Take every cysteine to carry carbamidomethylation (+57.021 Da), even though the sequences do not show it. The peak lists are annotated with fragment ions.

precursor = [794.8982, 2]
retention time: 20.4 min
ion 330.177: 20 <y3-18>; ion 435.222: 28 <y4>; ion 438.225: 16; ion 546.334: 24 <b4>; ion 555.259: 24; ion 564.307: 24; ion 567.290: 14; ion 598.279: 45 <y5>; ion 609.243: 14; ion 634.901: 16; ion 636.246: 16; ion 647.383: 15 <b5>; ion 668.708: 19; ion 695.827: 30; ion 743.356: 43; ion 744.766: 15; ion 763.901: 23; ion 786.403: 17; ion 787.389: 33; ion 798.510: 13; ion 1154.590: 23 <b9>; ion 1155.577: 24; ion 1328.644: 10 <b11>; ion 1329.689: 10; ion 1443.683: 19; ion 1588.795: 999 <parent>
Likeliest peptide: RIIYTTNEYSSNK, probability 90%
Mods: none | Formula: C69H109N19O24 | Bond coverage: 5 of 12 | Source protein: RagB/SusD domain protein (Fjoh_2044, A5FI96) | Observed mass: 1587.782 Da | Residues the ladder does not order: R1-Y4, T6-E8, N12-K13

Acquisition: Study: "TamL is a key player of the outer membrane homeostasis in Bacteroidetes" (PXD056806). Source organism: Flavobacterium johnsoniae. The sample: medium: CYE medium. Digested with trypsin. Data acquired on timsTOF Pro.